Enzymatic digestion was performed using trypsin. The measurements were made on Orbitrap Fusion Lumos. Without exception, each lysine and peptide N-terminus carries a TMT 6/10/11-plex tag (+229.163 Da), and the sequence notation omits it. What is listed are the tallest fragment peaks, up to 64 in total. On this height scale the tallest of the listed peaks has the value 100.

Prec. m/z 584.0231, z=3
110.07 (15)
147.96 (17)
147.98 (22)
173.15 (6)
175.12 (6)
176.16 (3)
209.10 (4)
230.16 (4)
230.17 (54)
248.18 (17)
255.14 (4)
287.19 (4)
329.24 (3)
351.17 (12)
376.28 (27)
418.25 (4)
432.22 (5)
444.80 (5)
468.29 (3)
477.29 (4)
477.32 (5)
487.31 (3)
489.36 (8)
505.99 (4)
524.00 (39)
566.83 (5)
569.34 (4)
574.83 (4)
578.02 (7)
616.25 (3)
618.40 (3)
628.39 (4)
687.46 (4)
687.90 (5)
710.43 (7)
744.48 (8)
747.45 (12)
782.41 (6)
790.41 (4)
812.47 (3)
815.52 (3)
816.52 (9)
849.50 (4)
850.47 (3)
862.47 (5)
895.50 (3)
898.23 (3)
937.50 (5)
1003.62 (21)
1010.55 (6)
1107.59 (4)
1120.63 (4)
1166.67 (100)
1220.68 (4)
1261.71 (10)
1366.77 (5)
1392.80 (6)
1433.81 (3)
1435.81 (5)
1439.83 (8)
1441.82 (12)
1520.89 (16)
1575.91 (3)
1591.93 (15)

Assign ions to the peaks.
230.17 [cleaved tag], 376.28 [y1+], 418.25 [b2+], 444.80 [b4++], 489.36 [y2+], 566.83 [b6++], 578.02 [precursor-H2O+++], 618.40 [y3+], 687.90 [b8++], 710.43 [y8++], 747.45 [y4+], 862.47 [y5+], 1003.62 [b5+], 1261.71 [b7+]

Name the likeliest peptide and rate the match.
TSLKDEELK, 0.99

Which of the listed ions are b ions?
b2, b4, b5, b6, b7 and b8.

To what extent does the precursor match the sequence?
The calculated value is m/z 584.0237, and the resulting error is -1.0 ppm.

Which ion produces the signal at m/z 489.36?
mz=489.36; ion=y2+; description=the last 2 residues (LK), charge 1+